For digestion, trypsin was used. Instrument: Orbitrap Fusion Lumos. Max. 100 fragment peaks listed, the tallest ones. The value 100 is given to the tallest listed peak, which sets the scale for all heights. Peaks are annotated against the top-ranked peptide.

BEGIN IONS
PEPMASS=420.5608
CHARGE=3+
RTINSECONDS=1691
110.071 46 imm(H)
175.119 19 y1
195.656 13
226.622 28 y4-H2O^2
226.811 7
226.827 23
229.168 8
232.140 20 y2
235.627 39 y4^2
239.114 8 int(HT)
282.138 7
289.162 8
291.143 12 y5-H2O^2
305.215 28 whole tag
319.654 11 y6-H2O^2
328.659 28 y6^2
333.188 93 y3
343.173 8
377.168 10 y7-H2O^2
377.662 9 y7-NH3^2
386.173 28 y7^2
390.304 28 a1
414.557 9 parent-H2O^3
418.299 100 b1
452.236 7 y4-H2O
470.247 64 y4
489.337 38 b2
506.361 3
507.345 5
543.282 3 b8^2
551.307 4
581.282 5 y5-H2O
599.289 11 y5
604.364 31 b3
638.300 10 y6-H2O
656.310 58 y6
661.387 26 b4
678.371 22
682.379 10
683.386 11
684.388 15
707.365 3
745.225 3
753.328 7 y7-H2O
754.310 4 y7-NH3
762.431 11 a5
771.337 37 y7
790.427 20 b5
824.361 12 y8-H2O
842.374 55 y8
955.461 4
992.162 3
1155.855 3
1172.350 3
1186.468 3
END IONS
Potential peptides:
  (tmtpro)-IAN(deam)GEHTGR: near certain, 99%
Mass error: +1.2 ppm | Share of listed intensity explained: 85% | Bonds covered: 8 of 8 | Observed mass: 1258.661 Da | Order not shown by the fragments: none